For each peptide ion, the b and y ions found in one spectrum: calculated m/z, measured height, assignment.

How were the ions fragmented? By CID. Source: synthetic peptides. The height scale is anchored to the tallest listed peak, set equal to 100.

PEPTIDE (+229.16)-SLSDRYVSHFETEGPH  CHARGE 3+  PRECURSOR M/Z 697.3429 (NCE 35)
253.130[6%] (y2); 310.151[16%] (y3); 317.202[2%] (b1)
394.727[7%] (b5++); 430.286[3%] (b2); 439.194[3%] (y4)
476.258[5%] (b6++); 477.209[3%] (y8++); 517.318[6%] (b3)
520.725[1%] (y9++); 525.793[8%] (b7++); 540.241[16%] (y5)
569.309[11%] (b8++); 570.259[6%] (y10++); 632.345[33%] (b4)
637.838[42%] (b9++); 651.791[22%] (y11++); 669.284[16%] (y6)
711.372[25%] (b10++); 729.842[27%] (y12++); 775.894[72%] (b11++)
787.355[2%] (y13++); 788.446[4%] (b5); 816.352[13%] (y7)
826.418[24%] (b12++); 830.871[2%] (y14++); 887.413[2%] (y15++)
890.939[100%] (b13++); 919.450[93%] (b14++); 951.510[1%] (b6)
953.411[5%] (y8); 967.976[44%] (b15++); 1040.443[5%] (y9)
1050.578[5%] (b7); 1137.610[3%] (b8); 1139.512[2%] (y10)
1274.669[1%] (b9); 1302.575[2%] (y11)

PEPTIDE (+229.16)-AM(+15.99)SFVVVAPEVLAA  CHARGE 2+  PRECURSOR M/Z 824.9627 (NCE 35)
301.207[1%] (b1); 599.340[22%] (y6); 670.377[34%] (y7)
682.343[3%] (b4); 769.445[7%] (y8); 781.412[100%] (b5)
868.514[4%] (y9); 880.480[7%] (b6); 967.582[3%] (y10)
979.548[50%] (b7); 1050.586[47%] (b8)

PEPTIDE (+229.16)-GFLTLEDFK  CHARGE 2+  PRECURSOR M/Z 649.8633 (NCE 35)
287.192[2%] (b1); 294.181[36%] (y2); 376.695[18%] (y6++)
409.208[8%] (y3); 433.237[2%] (y7++); 434.260[6%] (b2)
506.771[2%] (y8++); 538.251[5%] (y4); 547.344[17%] (b3)
752.383[4%] (y6); 761.476[16%] (b5); 865.467[2%] (y7)
890.518[23%] (b6); 1005.545[100%] (b7); 1012.535[1%] (y8)
1152.614[14%] (b8)

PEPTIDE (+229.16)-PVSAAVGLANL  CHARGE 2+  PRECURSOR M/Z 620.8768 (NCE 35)
246.145[16%] (y2); 317.182[21%] (y3); 426.291[21%] (b2)
430.266[5%] (y4); 487.287[35%] (y5); 513.323[5%] (b3)
584.361[19%] (b4); 586.356[37%] (y6); 655.398[58%] (b5)
657.393[12%] (y7); 728.430[2%] (y8); 754.466[100%] (b6)
811.488[53%] (b7); 815.462[9%] (y9); 924.572[53%] (b8)
995.609[60%] (b9)

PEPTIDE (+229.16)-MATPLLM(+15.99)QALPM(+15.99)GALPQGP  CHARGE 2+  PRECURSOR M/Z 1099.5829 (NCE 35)
398.203[24%] (y4); 511.287[5%] (y5); 533.295[4%] (b3)
639.346[1%] (y7); 743.432[2%] (b5); 856.516[4%] (b6)
883.434[85%] (y9); 996.518[9%] (y10); 1003.552[4%] (b7)
1067.555[5%] (y11); 1131.610[3%] (b8); 1195.614[2%] (y12)
1202.647[11%] (b9); 1315.732[100%] (b10); 1342.649[3%] (y13)
1559.820[2%] (b12); 1665.870[3%] (y16); 1687.878[6%] (b14)
1800.962[45%] (b15)

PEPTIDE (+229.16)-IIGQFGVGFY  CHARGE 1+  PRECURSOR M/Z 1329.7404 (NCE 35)
456.338[15%] (b2); 513.360[10%] (b3); 641.418[33%] (b4)
689.329[3%] (y6); 788.487[42%] (b5); 817.388[4%] (y7)
845.508[58%] (b6); 874.409[1%] (y8); 944.577[92%] (b7)
987.493[8%] (y9); 1001.598[42%] (b8); 1148.667[100%] (b9)

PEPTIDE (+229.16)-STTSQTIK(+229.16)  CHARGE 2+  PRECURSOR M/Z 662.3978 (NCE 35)
317.202[24%] (b1); 359.737[5%] (y4++); 376.276[100%] (y1)
403.253[1%] (y5++); 418.250[26%] (b2); 489.360[43%] (y2)
504.300[6%] (y7++); 519.298[36%] (b3); 590.407[52%] (y3)
606.330[19%] (b4); 718.466[23%] (y4); 734.388[37%] (b5)
805.498[53%] (y5); 835.436[46%] (b6); 906.546[44%] (y6)
948.520[51%] (b7); 1007.593[43%] (y7)

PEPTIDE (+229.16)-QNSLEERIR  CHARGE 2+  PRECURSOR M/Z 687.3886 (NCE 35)
288.203[19%] (y2); 358.229[30%] (b1); 444.304[44%] (y3)
451.756[4%] (y7++); 472.272[15%] (b2); 508.778[7%] (y8++)
543.791[22%] (b7++); 559.304[26%] (b3); 573.347[81%] (y4)
600.333[41%] (b8++); 672.388[89%] (b4); 702.389[7%] (y5)
801.430[100%] (b5); 815.473[7%] (y6); 902.505[15%] (y7)
930.473[52%] (b6); 1016.548[11%] (y8); 1086.574[7%] (b7)
1199.658[37%] (b8)

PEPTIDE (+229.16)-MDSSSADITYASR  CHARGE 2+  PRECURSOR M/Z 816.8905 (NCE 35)
262.151[1%] (y2); 333.188[7%] (y3); 361.211[9%] (b1)
476.238[49%] (b2); 496.251[3%] (y4); 563.270[6%] (b3)
597.299[6%] (y5); 650.302[6%] (b4); 710.383[95%] (y6)
737.334[7%] (b5); 808.371[15%] (b6); 825.410[5%] (y7)
896.447[5%] (y8); 923.398[100%] (b7); 983.479[7%] (y9)
1036.482[12%] (b8); 1070.511[9%] (y10); 1137.530[10%] (b9)
1157.543[55%] (y11); 1272.570[16%] (y12); 1300.593[4%] (b10)
1371.630[4%] (b11); 1458.662[5%] (b12)

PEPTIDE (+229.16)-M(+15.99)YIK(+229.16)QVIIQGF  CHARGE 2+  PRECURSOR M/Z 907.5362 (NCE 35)
351.166[3%] (y3); 377.206[4%] (b1); 464.250[3%] (y4)
540.269[3%] (b2); 569.838[11%] (b5++); 577.334[2%] (y5)
619.373[49%] (b6++); 653.353[5%] (b3); 676.403[82%] (y6)
732.457[96%] (b8++); 796.486[100%] (b9++); 804.461[2%] (y7)
824.997[50%] (b10++); 1010.611[5%] (b4); 1138.669[5%] (b5)
1161.719[11%] (y8); 1237.738[10%] (b6); 1274.803[4%] (y9)
1350.822[13%] (b7); 1437.867[6%] (y10); 1463.906[11%] (b8)
1591.965[1%] (b9)

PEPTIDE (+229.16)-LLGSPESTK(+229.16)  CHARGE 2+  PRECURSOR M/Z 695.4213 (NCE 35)
343.254[52%] (b1); 376.276[17%] (y1); 395.729[1%] (y5++)
456.338[43%] (b2); 477.323[12%] (y2); 513.360[29%] (b3)
564.355[38%] (y3); 600.392[68%] (b4); 790.451[100%] (y5)
826.487[27%] (b6); 877.483[25%] (y6); 913.519[8%] (b7)
934.504[77%] (y7); 1014.567[8%] (b8); 1047.588[73%] (y8)

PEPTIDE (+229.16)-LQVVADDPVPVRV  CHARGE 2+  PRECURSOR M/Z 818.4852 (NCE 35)
343.254[4%] (b1); 470.309[2%] (y4); 471.313[5%] (b2)
570.381[5%] (b3); 666.430[100%] (y6); 669.450[7%] (b4)
740.487[3%] (b5); 781.457[9%] (y7); 855.514[19%] (b6)
967.521[1%] (y9); 970.541[66%] (b7); 1066.589[1%] (y10)
1067.593[4%] (b8); 1166.662[3%] (b9); 1293.716[1%] (y12)

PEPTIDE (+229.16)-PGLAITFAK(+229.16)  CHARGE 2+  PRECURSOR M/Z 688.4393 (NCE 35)
376.276[60%] (y1); 384.244[35%] (b2); 440.279[10%] (y6++)
447.313[30%] (y2); 496.821[35%] (y7++); 497.328[65%] (b3)
525.331[5%] (y8++); 568.366[100%] (b4); 594.381[45%] (y3)
681.450[10%] (b5); 695.429[50%] (y4); 782.497[30%] (b6)
808.513[60%] (y5); 879.550[70%] (y6); 929.566[15%] (b7)
992.634[15%] (y7); 1000.603[30%] (b8); 1049.656[15%] (y8)

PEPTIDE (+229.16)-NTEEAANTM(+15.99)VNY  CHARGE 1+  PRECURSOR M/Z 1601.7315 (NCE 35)
574.303[23%] (b3); 703.346[60%] (b4); 757.319[2%] (y6)
774.383[70%] (b5); 828.356[3%] (y7); 845.420[82%] (b6)
899.393[2%] (y8); 959.463[83%] (b7); 1028.435[1%] (y9)
1060.511[80%] (b8); 1207.546[64%] (b9); 1258.526[2%] (y11)
1306.615[100%] (b10); 1420.658[88%] (b11)